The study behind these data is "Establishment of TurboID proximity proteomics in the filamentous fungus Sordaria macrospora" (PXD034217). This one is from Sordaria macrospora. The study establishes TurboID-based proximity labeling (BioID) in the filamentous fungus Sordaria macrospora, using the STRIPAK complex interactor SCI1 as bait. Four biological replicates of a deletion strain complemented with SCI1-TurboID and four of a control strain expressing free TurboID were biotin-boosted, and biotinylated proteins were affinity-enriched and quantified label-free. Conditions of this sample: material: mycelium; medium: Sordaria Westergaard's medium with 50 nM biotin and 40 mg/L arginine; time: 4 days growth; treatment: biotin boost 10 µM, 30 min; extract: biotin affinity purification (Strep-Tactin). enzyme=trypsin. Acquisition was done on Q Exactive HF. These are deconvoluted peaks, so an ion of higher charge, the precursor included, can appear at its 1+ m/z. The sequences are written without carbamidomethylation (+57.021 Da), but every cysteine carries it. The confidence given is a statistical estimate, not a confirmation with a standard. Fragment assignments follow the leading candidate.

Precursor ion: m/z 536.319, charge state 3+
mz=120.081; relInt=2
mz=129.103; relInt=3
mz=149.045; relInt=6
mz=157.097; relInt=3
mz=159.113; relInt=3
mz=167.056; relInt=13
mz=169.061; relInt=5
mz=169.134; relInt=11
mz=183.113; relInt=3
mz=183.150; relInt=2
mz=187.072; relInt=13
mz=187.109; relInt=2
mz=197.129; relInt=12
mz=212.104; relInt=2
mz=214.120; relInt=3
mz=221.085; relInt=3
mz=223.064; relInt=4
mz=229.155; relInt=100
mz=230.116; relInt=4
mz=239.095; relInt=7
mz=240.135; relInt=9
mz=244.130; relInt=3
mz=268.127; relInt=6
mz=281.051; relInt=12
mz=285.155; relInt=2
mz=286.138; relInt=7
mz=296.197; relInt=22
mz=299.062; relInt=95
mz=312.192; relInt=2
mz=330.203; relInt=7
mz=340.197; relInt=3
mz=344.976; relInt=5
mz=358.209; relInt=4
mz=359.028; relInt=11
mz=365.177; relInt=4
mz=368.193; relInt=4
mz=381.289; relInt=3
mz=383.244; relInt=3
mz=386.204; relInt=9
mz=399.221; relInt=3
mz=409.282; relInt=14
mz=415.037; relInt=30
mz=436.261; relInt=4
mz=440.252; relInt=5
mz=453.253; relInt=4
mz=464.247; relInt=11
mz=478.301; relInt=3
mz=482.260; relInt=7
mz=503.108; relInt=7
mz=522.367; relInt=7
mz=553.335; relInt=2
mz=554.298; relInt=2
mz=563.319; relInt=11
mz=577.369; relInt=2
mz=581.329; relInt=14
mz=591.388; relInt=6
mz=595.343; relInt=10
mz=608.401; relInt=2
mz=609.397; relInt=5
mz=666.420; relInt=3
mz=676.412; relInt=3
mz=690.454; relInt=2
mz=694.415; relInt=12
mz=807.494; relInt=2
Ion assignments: 229.155: y2, 330.203: y3, 187.072: b2, 286.138: b3, 482.260: b5, 581.329: b6, 694.415: b7, 807.494: b8, 312.192: y3-H2O, 440.252: y5-H2O, 169.061: b2-H2O, 268.127: b3-H2O, 365.177: b4-H2O, 464.247: b5-H2O, 563.319: b6-H2O, 553.335: a6, 666.420: a7, 212.104: int(GAT-H2O), 214.120: int(GVG), 230.116: int(GAT), 244.130: int(SVG), 285.155: int(GVGA), 296.197: int(VPV), 409.282: int(PVVL), 522.367: int(PVVLI), 609.397: int(PVVLIS)
Peptide candidates: {"EGVPVVLISVGVGATPL": "99%"}
Mods: none; Calculated mass: 1605.9342 Da; Explained intensity: 47%; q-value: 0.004; Protein match: nitric oxide dioxygenase (SMACR_05696, A0A8S8ZP45); Residues: 273-289; Organism: Sordaria macrospora; Observed mass: 1605.935 Da; Specificity: one end was not made by the enzyme; Residues whose order the peaks leave open: E1-G2, P4-V5, S9-A14, P16-L17